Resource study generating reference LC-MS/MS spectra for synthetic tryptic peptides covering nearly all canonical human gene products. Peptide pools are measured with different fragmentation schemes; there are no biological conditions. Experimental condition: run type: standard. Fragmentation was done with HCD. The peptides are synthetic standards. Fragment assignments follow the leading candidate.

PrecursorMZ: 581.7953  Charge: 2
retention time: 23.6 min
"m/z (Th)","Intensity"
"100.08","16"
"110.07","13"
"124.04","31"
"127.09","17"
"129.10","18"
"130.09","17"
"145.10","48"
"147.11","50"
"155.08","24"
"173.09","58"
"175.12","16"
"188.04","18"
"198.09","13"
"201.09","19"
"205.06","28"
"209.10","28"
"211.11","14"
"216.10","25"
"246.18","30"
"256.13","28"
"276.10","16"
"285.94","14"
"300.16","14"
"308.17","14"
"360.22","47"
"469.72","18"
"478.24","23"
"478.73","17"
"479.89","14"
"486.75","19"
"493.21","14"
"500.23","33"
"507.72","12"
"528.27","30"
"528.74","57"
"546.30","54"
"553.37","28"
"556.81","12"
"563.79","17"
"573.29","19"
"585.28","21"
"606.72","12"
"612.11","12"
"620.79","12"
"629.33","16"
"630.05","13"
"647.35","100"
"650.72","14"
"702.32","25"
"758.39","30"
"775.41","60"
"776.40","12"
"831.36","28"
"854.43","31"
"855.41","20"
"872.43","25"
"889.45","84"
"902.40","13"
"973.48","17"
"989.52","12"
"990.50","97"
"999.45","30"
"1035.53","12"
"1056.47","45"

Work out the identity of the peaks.
147.11 is y1 +K | 246.18 is y2 +V | 360.22 is y3 +N | 546.30 is y4 +W | 647.35 is y5 +T | 775.41 is y6 +Q | 889.45 is y7 +N | 990.50 is y8 +T | 173.09 is b2 +AT | 129.10 is y1-H2O | 130.09 is y1-NH3 | 629.33 is y5-H2O | 758.39 is y6-NH3 | 872.43 is y7-NH3 | 973.48 is y8-NH3 | 486.75 is y8-H2O 2+ | 155.08 is b2-H2O | 256.13 is b3-H2O | 999.45 is b9-NH3 | 145.10 is a2 | 573.29 is prec-NH3 2+ | 198.09 is int TN-H2O | 216.10 is int TN

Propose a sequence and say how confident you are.
ATTNQTWNVK
Reliability: secure, 99%

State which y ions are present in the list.
y1, y2, y3, y4, y5, y6, y7 and y8.